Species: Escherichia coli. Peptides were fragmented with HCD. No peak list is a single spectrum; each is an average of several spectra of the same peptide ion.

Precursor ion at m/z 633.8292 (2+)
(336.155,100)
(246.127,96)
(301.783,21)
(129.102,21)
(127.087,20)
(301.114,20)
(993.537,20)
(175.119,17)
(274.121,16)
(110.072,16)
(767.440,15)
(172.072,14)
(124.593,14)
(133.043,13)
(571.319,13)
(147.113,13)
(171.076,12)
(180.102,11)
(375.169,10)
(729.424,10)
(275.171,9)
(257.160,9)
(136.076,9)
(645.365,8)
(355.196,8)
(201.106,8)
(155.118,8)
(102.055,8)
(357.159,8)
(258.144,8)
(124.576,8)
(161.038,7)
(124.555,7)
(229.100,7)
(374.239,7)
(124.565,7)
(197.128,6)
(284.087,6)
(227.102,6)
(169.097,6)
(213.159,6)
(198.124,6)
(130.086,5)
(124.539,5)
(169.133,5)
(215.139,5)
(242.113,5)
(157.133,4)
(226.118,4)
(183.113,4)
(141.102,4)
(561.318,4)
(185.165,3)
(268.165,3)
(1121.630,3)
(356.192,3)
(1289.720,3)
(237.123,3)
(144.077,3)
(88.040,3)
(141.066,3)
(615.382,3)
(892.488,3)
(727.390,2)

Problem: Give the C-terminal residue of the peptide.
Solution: The residue is lysine (K).

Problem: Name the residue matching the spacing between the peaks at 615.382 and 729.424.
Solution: The match is asparagine (N): gap 114.042, residue mass 114.043.

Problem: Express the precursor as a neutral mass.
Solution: With 1.00728 as the proton mass, (m/z − 1.00728) × 2 = 1265.644 Da.

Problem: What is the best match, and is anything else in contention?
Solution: C[+57.0215]ITYNGALVQK (99%)

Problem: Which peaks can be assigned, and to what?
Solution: {"y1-H2O": 129.10, "y1-NH3": 130.09, "a1": 133.04, "imm. Y": 136.08, "y1": 147.11, "a2": 246.13, "y2-H2O": 257.16, "y2-NH3": 258.14, "b2": 274.12, "y2": 275.17, "int NGAL": 356.19, "b3-H2O": 357.16, "y3": 374.24, "b3": 375.17, "y6": 615.38, "y7": 729.42, "y8": 892.49, "y9": 993.54}

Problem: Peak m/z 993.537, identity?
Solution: m/z 993.537 = y9; the last 9 residues (TYNGALVQK), charge 1+.